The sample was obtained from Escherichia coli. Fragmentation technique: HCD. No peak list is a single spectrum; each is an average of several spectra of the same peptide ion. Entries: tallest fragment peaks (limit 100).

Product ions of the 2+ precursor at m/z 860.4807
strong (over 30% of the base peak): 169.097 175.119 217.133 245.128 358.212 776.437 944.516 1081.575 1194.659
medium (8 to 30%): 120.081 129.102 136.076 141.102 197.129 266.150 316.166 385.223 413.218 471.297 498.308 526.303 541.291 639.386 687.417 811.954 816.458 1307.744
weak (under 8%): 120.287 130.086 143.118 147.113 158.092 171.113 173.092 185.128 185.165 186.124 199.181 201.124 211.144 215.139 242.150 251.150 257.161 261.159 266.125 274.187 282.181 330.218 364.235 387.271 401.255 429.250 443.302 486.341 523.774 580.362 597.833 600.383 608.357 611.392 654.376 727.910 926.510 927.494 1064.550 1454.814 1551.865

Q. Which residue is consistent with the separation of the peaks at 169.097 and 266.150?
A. Between the peaks lies a gap of 97.053, matching proline (P), for which the residue mass is 97.053.

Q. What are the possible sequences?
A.
  PAPFLIHQESNVIVR 0.99

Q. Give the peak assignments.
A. y_9 = 1081.575 | internal-PF = 245.128 | internal-PFL = 358.212 | y_8 = 944.516 | y_10 = 1194.659 | y_1 = 175.119 | b_2 = 169.097 | internal-PF-CO = 217.133 | y_7 = 816.458 | b_5 = 526.303 | b_4 = 413.218 | y_9++ = 541.291 | a_2 = 141.102 | y_6 = 687.417 | immonium F = 120.081 | y_11 = 1307.744 | a_5 = 498.308 | internal-PFLI = 471.297 | a_4 = 385.223 | b_3 = 266.150 | y_14++ = 811.954 | b_6 = 639.386 | internal-APF = 316.166 | y_13 = 1551.865 | y_12 = 1454.814 | internal-APFL = 429.250 | internal-HQ = 266.125 | y_8-NH3 = 927.494 | y_9-NH3 = 1064.550 | y_3 = 387.271 | y_2 = 274.187 | internal-PFLIH = 608.357 | internal-IH = 251.150 | y_11++ = 654.376 | internal-FL = 261.159 | a_6 = 611.392 | y_1-NH3 = 158.092 | y_10++ = 597.833 | y_2-NH3 = 257.161 | y_8-H2O = 926.510 | y_5 = 600.383 | internal-LIH = 364.235 | y_12++ = 727.910 | y_4 = 486.341

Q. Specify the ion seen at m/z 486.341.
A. m/z 486.341 is labelled y_4, which refers to the last 4 residues (VIVR), charge 1+.

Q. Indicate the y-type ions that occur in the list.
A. y1, y2, y3, y4, y5, y6, y7, y8, y9, y10, y11, y12, y13 and y14.

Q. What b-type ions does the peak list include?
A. b2, b3, b4, b5 and b6.